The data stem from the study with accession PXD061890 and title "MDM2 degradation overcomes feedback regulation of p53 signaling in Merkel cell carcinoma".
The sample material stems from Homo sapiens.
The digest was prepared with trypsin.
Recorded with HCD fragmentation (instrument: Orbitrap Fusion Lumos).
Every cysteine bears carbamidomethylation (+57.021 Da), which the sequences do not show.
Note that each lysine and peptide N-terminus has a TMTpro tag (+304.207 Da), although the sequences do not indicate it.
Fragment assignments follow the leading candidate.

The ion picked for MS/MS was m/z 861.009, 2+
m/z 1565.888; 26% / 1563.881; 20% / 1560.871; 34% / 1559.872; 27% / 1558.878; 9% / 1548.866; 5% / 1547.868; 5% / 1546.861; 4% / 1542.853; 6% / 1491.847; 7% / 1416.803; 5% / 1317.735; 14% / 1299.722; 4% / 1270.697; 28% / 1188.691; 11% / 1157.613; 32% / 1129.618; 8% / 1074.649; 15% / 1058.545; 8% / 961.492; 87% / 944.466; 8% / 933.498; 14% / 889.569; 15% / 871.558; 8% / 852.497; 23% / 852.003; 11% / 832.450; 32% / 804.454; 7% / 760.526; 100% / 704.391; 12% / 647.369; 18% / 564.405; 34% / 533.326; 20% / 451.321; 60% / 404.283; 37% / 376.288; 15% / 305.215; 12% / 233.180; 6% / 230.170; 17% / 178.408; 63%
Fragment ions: 451.32 is y1 +K | 564.41 is y2 +I | 760.53 is y4 +PV | 889.57 is y5 +E | 1074.65 is y7 +GQ | 1188.69 is y8 +N | 1317.74 is y9 +E | 404.28 is b1 +V | 533.33 is b2 +E | 647.37 is b3 +N | 704.39 is b4 +G | 832.45 is b5 +Q | 961.49 is b6 +E | 1058.55 is b7 +P | 1157.61 is b8 +V | 1270.70 is b9 +I | 871.56 is y5-H2O | 1299.72 is y9-H2O | 944.47 is b6-NH3 | 376.29 is a1 | 804.45 is a5 | 933.50 is a6 | 1129.62 is a8 | 852.00 is prec-H2O++ | 852.50 is prec-NH3++ | 305.22 is whole tag
Plausible peptides:
* VENGQEPVIK (prob. 99%)
PTMs: only the fixed ones; Formula: C64[13C]14H131N15[15N]4O23; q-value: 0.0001; Protein's organism: Homo sapiens